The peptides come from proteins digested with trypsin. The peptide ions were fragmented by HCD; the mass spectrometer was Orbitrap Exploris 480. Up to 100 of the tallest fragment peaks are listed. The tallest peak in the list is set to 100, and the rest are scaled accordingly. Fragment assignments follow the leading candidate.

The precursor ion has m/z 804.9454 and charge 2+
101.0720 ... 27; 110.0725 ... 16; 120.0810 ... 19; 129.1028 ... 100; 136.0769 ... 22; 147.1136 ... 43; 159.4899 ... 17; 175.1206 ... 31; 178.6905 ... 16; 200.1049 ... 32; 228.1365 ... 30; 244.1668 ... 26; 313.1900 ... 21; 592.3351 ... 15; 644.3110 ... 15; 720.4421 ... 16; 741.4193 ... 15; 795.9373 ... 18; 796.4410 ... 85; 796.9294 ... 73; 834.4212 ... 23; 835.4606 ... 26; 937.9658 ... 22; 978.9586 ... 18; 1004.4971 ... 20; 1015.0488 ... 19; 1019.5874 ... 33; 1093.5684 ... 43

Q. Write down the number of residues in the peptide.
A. It has 14 residues.

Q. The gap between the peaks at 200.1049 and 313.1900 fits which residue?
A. Measured gap 113.0851 versus residue mass 113.0841: a match to leucine or isoleucine (L/I).

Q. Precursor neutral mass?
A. Evaluating 2 × (m/z − 1.00728) gives 1607.876 Da.

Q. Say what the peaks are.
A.
y1 +K	147.1136
y5	592.3351
y6 +K	720.4421
y7 +D	835.4606
y9 +AI	1019.5874
b2 +QA	200.1049
b3 +L	313.1900
y1-H2O	129.1028
b6-NH3	644.3110
a1	101.0720
precursor-H2O(2+)	795.9373
precursor-NH3(2+)	796.4410
LN internal	228.1365
F immonium	120.0810
Y immonium	136.0769

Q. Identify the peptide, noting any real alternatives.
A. QALNYAIDKNAFIK (prob. 0.99)

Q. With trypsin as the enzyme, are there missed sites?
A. The chain stayed uncut after K9, which makes 1.

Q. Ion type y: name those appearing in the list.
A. y1, y5, y6, y7 and y9.